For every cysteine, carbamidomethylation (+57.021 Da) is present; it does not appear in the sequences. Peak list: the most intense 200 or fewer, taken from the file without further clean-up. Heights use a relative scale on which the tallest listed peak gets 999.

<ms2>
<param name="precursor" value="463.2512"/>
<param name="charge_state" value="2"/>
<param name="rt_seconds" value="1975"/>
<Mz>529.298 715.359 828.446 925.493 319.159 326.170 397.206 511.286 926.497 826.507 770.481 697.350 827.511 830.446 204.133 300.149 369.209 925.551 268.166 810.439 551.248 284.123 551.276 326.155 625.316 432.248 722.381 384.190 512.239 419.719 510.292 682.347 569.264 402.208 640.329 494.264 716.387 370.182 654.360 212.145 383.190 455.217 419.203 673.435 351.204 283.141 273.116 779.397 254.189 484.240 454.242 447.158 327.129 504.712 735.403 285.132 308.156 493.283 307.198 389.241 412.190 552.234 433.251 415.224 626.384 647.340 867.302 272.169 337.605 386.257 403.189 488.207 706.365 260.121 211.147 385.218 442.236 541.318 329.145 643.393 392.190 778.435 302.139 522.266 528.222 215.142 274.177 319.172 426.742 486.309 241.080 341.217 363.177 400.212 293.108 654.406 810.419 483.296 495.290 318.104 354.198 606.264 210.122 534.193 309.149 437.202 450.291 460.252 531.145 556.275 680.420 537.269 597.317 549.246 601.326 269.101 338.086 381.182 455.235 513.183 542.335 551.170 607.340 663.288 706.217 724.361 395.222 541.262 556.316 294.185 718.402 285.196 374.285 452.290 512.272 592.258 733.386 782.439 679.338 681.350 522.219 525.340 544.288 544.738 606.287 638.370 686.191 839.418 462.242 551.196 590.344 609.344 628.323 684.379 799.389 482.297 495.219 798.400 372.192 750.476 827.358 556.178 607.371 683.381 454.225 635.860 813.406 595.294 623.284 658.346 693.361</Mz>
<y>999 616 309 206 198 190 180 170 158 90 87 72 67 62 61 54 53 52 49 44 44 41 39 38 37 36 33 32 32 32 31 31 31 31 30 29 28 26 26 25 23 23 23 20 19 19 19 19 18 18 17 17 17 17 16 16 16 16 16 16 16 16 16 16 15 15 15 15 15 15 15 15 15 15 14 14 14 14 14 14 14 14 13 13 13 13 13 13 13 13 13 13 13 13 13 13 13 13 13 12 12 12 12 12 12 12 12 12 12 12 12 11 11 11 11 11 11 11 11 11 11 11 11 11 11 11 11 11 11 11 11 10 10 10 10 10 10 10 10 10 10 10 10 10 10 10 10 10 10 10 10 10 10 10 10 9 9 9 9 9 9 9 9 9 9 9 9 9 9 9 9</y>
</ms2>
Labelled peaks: 204.133 (y2+ +GK); 319.159 (y3+ +D); 432.248 (y4+ +I); 529.298 (y5+ +P); 658.346 (y6+ +E); 715.359 (y7+ +G); 828.446 (y8+ +L); 211.147 (b2+ +PL); 268.166 (b3+ +G); 397.206 (b4+ +E); 494.264 (b5+ +P); 607.340 (b6+ +I); 722.381 (b7+ +D); 779.397 (b8+ +G); 302.139 (y3-NH3+); 415.224 (y4-NH3+); 511.286 (y5-H2O+); 512.272 (y5-NH3+); 640.329 (y6-H2O+); 697.350 (y7-H2O+); 810.439 (y8-H2O+); 454.242 (p-H2O++); 925.493 (p+); 284.123 (internal GEP); 326.170 (internal PID); 383.190 (internal PIDG); 455.217 (internal EPID); 433.251 (y4+ isotope); 926.497 (p+ isotope)
Proposed peptide: PLGEPIDGK - confident
Modifications: none
Molecular formula: C41H68N10O14
Precursor mass error: -4.1 ppm
Bond coverage: 8 of 8
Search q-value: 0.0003
Protein match: ATP synthase subunit alpha (atpA, B8H5I2)
Residues: 111-119
Species: Caulobacter vibrioides
Specificity: one end was not made by the enzyme
Order not shown by the fragments: none

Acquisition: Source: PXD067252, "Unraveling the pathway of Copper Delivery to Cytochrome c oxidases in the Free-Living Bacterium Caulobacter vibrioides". Sample species: Caulobacter vibrioides NA1000. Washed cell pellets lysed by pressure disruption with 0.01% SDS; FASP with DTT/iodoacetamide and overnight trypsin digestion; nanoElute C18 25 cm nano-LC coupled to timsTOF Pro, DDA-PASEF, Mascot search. Experimental condition: strain: NA1000; material: whole cells. The peptides result from digestion with trypsin. Data acquired on timsTOF Pro.